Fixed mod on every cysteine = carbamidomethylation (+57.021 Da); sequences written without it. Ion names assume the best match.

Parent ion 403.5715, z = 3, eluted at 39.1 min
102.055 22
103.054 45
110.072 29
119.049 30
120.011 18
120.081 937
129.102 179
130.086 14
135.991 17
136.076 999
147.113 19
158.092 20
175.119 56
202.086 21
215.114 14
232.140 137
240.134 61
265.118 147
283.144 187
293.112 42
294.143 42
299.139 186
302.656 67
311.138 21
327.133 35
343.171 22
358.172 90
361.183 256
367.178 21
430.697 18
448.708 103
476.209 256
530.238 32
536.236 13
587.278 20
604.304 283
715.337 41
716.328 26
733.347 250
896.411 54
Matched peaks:
147.113  y1 +K
129.102  y1-H2O
130.086  y1-NH3
102.055  imm. E
110.072  imm. H
Putative IDs:
- KAEIHELLQK (60%)
Measured neutral mass: 1207.693 Da

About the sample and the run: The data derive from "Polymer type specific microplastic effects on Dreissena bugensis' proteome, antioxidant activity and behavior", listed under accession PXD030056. The sample analysed here came from Dreissena rostriformis bugensis. Conditions of this sample: material: digestive gland. Protein digestion was performed with trypsin. What were the spectra measured on? Q Exactive HF-X.